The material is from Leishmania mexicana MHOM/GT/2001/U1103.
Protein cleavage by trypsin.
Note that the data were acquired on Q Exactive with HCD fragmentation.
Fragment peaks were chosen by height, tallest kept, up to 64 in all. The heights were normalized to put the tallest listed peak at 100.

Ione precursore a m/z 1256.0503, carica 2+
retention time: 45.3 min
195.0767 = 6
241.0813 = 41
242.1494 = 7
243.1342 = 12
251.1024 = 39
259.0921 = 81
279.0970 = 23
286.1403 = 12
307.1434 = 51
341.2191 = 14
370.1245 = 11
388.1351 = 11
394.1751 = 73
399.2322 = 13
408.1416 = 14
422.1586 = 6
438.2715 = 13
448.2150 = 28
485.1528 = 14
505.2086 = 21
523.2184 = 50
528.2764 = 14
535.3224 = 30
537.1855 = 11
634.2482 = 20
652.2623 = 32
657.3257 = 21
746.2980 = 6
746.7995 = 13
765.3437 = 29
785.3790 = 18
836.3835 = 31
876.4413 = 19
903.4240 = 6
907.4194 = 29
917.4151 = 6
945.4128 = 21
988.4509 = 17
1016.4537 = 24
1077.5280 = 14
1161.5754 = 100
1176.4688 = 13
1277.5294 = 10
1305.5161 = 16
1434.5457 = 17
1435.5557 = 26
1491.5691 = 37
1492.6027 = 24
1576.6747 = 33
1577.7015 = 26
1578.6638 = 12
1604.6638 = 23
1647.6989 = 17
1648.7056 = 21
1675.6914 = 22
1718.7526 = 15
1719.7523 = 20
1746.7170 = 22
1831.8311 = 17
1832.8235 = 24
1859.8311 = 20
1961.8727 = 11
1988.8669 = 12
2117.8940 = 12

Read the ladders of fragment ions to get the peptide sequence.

A neutral mass of 2510.086 Da follows from the precursor at m/z 1256.0503 with charge 2+.

y ladder (C-terminus first), start = water + proton (19.018):
y2 307.1434: +288.1256 = maybe C(+57.02) + K; order not shown
y3 394.1751: +87.0317 = S
y4 523.2184: +129.0433 = E
y5 652.2623: +129.0439 = E
y6 765.3437: +113.0814 = L/I
y7 836.3835: +71.0398 = A
y8 907.4194: +71.0359 = A
y10 1077.5280: +170.1086 = maybe A + V, or G + L/I; order not shown
Subtracting the last y ion from MH+: 1433.57 = an unassigned stretch

b series read N-terminus first; origin at a proton (1.007):
b? 399.2322: +398.2249 = an unassigned stretch
b? 528.2764: +129.0442 = E
b? 657.3257: +129.0493 = E
b? 785.3790: +128.0533 = Q
b? 945.4128: +160.0338 = C(+57.02)
b? 1016.4537: +71.0409 = A
b? 1176.4688: +160.0151 = C(+57.02)
b? 1305.5161: +129.0473 = E
b? 1434.5457: +129.0296 = E
b? 1491.5691: +57.0234 = G
b? 1604.6638: +113.0947 = L/I
b? 1675.6914: +71.0276 = A
b? 1746.7170: +71.0256 = A
b? 2117.8940: +371.1770 = an unassigned stretch
Gap from the last b ion to MH+ - H2O: 375.19 = an unassigned stretch

So far the sequence reads [398.2249 Da]EEQC(+57.02)AC(+57.02)EEGLAALEES[288.1256 Da], with masses in place of the unread parts. L = Leu or Ile.

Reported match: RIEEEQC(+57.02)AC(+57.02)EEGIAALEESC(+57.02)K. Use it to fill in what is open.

Gap 398.2249 -> RIE (398.228)
Gap 288.1256 -> C(+57.02)K (288.126)
Peptide mass: 2510.072 Da (calculated).

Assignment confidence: confident
Interpreted peaks:
241.0813  int(EE-H2O)
242.1494  int(GIA)
243.1342  int(IE)
259.0921  int(EE)
307.1434  y2
370.1245  int(EEE-H2O)
388.1351  int(EEE)
394.1751  y3
399.2322  b3
505.2086  y4-H2O
523.2184  y4
528.2764  b4
634.2482  y5-H2O
652.2623  y5
657.3257  b5
746.2980  b12++
765.3437  y6
785.3790  b6
836.3835  y7
907.4194  y8
917.4151  a7
945.4128  b7
988.4509  a8
1016.4537  b8
1077.5280  y10
1176.4688  b9
1277.5294  a10
1305.5161  b10
1434.5457  b11
1435.5557  b11 isotope
1491.5691  b12
1576.6747  a13
1604.6638  b13
1647.6989  a14
1648.7056  a14 isotope
1675.6914  b14
1718.7526  a15
1719.7523  a15 isotope
1746.7170  b15
1831.8311  a16
1832.8235  a16 isotope
1859.8311  b16
1988.8669  b17
2117.8940  b18